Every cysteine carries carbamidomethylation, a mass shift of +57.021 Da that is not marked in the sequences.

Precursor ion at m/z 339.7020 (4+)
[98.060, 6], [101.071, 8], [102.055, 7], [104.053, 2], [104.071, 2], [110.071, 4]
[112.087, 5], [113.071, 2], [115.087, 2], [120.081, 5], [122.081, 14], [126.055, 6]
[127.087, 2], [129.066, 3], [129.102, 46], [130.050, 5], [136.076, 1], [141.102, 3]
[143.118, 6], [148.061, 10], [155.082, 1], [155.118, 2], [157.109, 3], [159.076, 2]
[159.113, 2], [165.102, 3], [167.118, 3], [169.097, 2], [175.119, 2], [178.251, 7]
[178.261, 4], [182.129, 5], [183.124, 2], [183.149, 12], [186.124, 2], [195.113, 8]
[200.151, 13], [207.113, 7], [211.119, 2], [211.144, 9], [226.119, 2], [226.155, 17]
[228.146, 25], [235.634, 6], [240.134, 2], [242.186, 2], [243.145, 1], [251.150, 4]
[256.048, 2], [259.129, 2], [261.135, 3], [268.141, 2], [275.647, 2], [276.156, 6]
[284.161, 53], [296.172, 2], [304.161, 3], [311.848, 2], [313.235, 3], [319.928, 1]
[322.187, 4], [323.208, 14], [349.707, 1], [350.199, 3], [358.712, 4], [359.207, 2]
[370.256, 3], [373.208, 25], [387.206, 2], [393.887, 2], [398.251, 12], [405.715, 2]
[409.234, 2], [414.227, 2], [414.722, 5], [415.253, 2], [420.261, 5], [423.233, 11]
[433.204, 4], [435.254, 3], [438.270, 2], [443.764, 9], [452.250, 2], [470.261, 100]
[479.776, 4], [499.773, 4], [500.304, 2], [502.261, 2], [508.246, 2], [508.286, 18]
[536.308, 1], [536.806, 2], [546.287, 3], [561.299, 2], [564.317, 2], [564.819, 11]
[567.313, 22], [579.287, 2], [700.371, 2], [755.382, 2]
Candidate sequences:
1) RALGLQRKERE - 0.99
Elemental formula: C56H102N22O17
Calculated monoisotopic mass: 1354.7793 Da
Mass error: -0.3 ppm
Intensity explained: 23%
Cleavages seen: 9 of 10
Protein: A-kinase anchor protein 17A (AKAP17A, Q02040)
Position in protein: 423-433
Organism: Homo sapiens
Neutral mass: 1354.779 Da
Stretches of unproven order: R1-A2
Labelled peaks:
101.071,immonium Q
102.055,immonium E
112.087,immonium R-NH3
130.050,y1-H2O
148.061,y1
200.151,a2
211.119,b2-NH3
228.146,b2
304.161,y2
313.235,a3
350.199,y5-H2O²⁺
359.207,y5²⁺
370.256,a4
398.251,b4
414.227,y6-H2O²⁺
414.722,y6-NH3²⁺
423.233,y6²⁺
433.204,y3
479.776,y7²⁺
499.773,y8-NH3²⁺
508.286,y8²⁺
561.299,y4
700.371,y5-NH3

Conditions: Organism: Homo sapiens. Conditions of this sample: material: cell lysate affinity pull-down; extract: anti-HA pull-down. The proteins underwent Glu-C digestion. MS2 spectra: HCD, acquired on Orbitrap Fusion Lumos.